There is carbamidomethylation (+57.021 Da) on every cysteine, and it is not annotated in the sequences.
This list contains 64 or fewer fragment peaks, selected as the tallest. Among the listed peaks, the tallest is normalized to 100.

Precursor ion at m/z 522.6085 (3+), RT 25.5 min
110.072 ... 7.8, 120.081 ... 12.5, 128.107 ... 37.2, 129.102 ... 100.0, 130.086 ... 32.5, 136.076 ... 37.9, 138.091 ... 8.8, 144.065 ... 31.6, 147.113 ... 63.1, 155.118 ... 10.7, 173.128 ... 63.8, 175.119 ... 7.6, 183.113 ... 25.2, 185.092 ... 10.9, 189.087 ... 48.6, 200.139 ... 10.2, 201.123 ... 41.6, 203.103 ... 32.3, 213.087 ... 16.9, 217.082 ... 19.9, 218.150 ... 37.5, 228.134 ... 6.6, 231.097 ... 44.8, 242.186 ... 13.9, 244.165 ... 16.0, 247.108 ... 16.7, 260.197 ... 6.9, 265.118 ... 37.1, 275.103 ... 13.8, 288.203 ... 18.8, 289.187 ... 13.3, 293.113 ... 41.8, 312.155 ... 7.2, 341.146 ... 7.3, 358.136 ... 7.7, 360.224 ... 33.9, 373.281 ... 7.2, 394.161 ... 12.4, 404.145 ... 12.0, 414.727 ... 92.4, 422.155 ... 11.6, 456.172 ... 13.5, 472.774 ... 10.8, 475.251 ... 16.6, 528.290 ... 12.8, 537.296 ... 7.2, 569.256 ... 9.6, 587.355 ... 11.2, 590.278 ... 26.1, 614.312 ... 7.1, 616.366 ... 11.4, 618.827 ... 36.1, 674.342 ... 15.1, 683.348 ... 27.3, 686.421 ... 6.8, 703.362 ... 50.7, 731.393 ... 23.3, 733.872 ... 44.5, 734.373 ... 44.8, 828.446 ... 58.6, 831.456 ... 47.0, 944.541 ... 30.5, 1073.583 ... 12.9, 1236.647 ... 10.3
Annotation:
147.113 → y1
218.150 → y2
289.187 → y3
360.224 → y4
475.251 → y5
590.278 → y6
703.362 → y7
831.456 → y8
944.541 → y9
472.774 → y9++
1073.583 → y10
537.296 → y10++
1236.647 → y11
618.827 → y11++
683.348 → y12++
733.872 → y13++
201.123 → b2
129.102 → y1-H2O
130.086 → y1-NH3
200.139 → y2-H2O
528.290 → y10-H2O++
674.342 → y12-H2O++
183.113 → b2-H2O
312.155 → b3-H2O
173.128 → a2
203.103 → int(TE-CO)
213.087 → int(TE-H2O)
231.097 → int(TE)
242.186 → int(LK)
265.118 → int(EY-CO)
275.103 → int(EY-H2O)
293.113 → int(EY)
394.161 → int(TEY)
404.145 → int(EYE-H2O)
422.155 → int(EYE)
136.076 → immonium Y
734.373 → y13++ isotope
First choice: VTEYELKLDDAAAK, probability 99%
Modified residues: none | Calculated monoisotopic mass: 1564.7985 Da | Explained intensity: 68% | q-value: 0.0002 | Measured neutral mass: 1564.804 Da | Order taken from the database: none

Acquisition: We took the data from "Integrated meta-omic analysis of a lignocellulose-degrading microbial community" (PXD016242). Sample conditions: organism: SEM1b microbial consortium (Ruminiclostridium thermocellum, Coprothermobacter proteolyticus, Methanothermobacter thermautotrophicus and others); material: cells from culture; medium: spruce cellulose medium; time: 23 h. Digestion protease: trypsin. For these measurements the instrument was Q Exactive and fragmentation was done by HCD.